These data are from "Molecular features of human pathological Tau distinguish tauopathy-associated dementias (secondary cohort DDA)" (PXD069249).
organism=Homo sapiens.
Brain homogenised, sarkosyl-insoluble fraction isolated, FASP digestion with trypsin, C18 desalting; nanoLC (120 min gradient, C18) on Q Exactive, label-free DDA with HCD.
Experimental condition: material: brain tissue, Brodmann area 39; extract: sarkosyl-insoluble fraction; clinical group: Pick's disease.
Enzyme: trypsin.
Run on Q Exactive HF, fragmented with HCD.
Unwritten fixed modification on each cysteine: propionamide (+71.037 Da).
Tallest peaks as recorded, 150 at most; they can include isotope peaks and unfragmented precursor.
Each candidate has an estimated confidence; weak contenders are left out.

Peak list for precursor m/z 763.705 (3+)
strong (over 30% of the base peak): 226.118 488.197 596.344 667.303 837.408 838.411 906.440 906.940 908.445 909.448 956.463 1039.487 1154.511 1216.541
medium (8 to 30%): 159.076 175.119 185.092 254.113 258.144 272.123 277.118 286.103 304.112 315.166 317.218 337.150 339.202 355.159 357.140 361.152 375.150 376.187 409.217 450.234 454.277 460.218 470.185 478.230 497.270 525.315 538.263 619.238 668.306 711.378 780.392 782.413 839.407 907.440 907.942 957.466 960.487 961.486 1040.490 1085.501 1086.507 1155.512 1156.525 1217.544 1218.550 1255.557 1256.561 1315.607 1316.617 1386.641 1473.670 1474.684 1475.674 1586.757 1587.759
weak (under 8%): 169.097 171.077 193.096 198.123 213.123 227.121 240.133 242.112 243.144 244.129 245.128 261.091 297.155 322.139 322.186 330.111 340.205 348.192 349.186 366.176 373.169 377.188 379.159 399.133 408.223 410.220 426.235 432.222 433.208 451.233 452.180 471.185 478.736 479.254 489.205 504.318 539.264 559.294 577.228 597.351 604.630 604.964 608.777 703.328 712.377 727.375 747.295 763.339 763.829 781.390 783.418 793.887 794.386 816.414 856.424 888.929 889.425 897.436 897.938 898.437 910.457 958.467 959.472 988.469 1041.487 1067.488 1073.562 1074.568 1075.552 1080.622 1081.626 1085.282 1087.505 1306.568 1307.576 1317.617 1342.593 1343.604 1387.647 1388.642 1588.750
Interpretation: TGVGYPQLSAVMECADAAHGLK (0.99)
PTMs: only the fixed ones | Intensity explained: 39% | Backbone bonds with an ion: 17 of 21 | Protein match: GMP reductase 2 (GMPR2, Q9P2T1) | Position in protein: 192-213 | Protein's organism: Homo sapiens | Measured neutral mass: 2288.093 Da | Residues whose order the peaks leave open: T1-G2, P6-Q7, G20-K22
Assigned peaks: b2 at 159.08, b3-H2O at 240.13, b3 at 258.14, b4-H2O at 297.16, b4 at 315.17, y3 at 317.22, internal-PQL at 339.20, internal-PQL 13C at 340.21, internal-PQLS at 426.24, a5 at 450.23, y4 at 454.28, b5-H2O at 460.22, b5 at 478.23, internal-PQLSA at 497.27, y5 at 525.32, y6 at 596.34, y6 13C at 597.35, y11²⁺ at 608.78, y7 at 711.38, y7 13C at 712.38, y8 at 782.41, y8 13C at 783.42, y15²⁺ at 793.89, y15²⁺ 13C at 794.39, b8 at 816.41, y17-H2O²⁺ at 897.44, y17-H2O²⁺ 13C at 897.94, y17-H2O²⁺ 13C2 at 898.44, y17²⁺ at 906.44, y17²⁺ 13C at 906.94, y17²⁺ 13C2 at 907.44, y17²⁺ 13C3 at 907.94, y9 at 956.46, y9 13C at 957.47, y9 13C2 at 958.47, y9 13C3 at 959.47, y10-H2O at 1067.49, b11 at 1073.56, b11 13C at 1074.57, y10 at 1085.50, y10 13C at 1086.51, y10 13C2 at 1087.51, y11 at 1216.54, y11 13C at 1217.54, y11 13C2 at 1218.55, y12 at 1315.61, y12 13C at 1316.62, y12 13C2 at 1317.62, y13 at 1386.64, y13 13C at 1387.65, y13 13C2 at 1388.64, y14 at 1473.67, y14 13C at 1474.68, y15 at 1586.76, y15 13C at 1587.76, y15 13C2 at 1588.75